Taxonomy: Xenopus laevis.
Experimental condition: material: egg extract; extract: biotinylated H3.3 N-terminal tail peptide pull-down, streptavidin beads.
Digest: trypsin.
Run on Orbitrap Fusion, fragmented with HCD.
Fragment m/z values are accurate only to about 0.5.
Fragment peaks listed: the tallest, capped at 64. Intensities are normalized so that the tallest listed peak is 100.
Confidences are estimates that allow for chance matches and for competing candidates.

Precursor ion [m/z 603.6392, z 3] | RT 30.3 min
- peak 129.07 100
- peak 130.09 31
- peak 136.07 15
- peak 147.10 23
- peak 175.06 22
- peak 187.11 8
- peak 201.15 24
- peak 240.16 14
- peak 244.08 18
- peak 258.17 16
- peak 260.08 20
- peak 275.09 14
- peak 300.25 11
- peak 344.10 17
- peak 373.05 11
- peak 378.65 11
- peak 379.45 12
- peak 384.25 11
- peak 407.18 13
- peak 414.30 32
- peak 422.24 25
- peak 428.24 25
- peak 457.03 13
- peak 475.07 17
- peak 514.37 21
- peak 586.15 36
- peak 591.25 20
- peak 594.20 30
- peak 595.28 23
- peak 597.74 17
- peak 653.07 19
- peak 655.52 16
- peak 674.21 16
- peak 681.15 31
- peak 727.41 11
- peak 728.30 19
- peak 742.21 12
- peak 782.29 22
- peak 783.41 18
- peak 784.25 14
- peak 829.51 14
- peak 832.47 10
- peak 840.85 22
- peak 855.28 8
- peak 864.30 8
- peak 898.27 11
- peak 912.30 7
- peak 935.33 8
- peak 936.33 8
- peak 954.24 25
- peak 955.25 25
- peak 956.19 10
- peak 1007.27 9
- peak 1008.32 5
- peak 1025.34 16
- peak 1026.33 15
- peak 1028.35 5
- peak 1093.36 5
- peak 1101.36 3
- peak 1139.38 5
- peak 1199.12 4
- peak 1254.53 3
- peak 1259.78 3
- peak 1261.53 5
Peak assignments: 129.07 (y1-H2O), 147.10 (y1), 244.08 (b2), 275.09 (y2), 422.24 (y3), 428.24 (b4 or b8^2+), 457.03 (b9^2+), 514.37 (b10^2+), 594.20 (y5), 597.74 (precursor-H2O^3+), 681.15 (y6), 782.29 (y7), 840.85 (y16^2+), 936.33 (y9-H2O), 954.24 (y9), 1025.34 (y10), 1254.53 (b13-H2O)
Assignment: KDLAKDIAGDTSGDFQK
Conf.: confident, 99%
Other candidates: -
Modified residues: none
Monoisotopic mass: 1807.8952 Da
Precursor error: +0.3 ppm
Bonds covered: 11 of 16
Neutral mass: 1807.896 Da
Order not fixed by the main ion series: L3-I7, G13-D14